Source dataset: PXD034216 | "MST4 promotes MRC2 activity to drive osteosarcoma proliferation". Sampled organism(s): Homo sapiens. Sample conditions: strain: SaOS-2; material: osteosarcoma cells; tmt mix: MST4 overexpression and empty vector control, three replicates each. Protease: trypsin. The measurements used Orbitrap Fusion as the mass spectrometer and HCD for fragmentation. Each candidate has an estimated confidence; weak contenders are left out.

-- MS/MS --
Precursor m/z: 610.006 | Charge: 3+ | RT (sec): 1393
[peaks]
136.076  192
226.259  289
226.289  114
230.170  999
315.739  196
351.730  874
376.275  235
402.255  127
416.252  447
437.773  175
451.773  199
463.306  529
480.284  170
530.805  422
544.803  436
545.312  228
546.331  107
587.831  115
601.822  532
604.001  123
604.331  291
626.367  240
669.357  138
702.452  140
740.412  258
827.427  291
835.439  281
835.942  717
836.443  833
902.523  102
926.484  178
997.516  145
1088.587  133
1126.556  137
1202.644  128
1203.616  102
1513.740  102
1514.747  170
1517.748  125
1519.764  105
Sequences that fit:
1. [TMT6plex]-K[TMT6plex]DEAGENYSK[TMT6plex], secure
Mods: a TMT 6/10/11-plex tag on the N-terminus, a TMT 6/10/11-plex tag on K1 and a TMT 6/10/11-plex tag on K10
Elemental formula: C71[13C]12H133N16[15N]3O26
Monoisotopic mass: 1826.9983 Da
Protein: Spermatid perinuclear RNA-binding protein (STRBP, Q96SI9)
Location: 66-75
Measured neutral mass: 1826.996 Da
Ion assignments: 136.08 immonium Y; 230.17 cleaved tag; 351.73 b2++; 376.28 y1+; 416.25 b3++; 451.77 b4++; 463.31 y2+; 480.28 b5++; 544.80 b6++; 601.82 b7++; 604.00 p-H2O+++; 604.33 p-NH3+++; 626.37 y3+; 702.45 b2+; 740.41 y4+; 902.52 b4+; 926.48 y6+; 997.52 y7+; 1088.59 b6+; 1126.56 y8+; 1202.64 b7+